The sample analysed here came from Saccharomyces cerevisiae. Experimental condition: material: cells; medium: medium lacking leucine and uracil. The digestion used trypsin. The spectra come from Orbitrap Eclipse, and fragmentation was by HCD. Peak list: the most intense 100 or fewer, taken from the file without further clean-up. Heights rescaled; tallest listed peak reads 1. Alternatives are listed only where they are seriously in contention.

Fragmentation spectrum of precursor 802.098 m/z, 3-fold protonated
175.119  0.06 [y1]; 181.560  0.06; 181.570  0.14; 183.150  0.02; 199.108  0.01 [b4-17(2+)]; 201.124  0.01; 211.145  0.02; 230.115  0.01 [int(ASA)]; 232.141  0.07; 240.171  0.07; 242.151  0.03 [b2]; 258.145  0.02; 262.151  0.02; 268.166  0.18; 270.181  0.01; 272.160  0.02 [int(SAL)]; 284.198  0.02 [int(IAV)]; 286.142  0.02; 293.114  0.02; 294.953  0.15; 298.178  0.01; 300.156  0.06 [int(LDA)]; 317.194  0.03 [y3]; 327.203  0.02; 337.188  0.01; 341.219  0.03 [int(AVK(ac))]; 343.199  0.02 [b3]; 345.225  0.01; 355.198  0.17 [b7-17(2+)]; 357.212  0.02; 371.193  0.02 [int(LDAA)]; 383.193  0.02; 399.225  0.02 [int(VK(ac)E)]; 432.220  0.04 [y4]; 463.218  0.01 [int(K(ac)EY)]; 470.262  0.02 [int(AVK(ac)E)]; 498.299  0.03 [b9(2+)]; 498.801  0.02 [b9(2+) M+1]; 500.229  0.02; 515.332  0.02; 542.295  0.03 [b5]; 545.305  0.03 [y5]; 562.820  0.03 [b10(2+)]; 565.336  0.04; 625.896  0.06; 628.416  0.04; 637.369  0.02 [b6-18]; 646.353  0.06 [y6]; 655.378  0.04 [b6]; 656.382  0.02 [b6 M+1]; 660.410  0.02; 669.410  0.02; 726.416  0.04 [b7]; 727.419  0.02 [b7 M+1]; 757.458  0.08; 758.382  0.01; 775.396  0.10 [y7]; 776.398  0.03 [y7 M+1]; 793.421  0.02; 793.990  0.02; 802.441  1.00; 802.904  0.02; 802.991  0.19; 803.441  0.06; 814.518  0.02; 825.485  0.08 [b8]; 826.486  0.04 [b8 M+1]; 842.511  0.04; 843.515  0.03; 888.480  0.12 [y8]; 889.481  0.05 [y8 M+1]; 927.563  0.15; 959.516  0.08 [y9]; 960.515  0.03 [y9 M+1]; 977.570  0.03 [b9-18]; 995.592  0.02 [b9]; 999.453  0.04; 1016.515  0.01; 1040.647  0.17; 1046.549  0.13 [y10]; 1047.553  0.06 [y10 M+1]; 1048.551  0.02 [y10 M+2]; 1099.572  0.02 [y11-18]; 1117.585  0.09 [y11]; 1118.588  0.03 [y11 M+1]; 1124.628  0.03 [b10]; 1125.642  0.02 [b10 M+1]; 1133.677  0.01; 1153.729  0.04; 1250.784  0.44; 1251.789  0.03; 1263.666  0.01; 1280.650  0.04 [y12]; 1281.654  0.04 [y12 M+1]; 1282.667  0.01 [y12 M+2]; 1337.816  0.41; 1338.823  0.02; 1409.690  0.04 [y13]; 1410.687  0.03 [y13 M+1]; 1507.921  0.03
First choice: K(ac)ATAQIAVK(ac)EYASALETLDAAR
P(correct): 90%
Other candidates: nothing close
PTMs: acetylation on K1 and acetylation on K9; Elemental formula: C105H174N28O36; Calculated monoisotopic mass: 2403.2646 Da; Share of listed intensity explained: 34%; Cleavages seen: 18 of 21; Precursor neutral mass: 2403.272 Da; Order not shown by the fragments: K1-A2, A4-Q5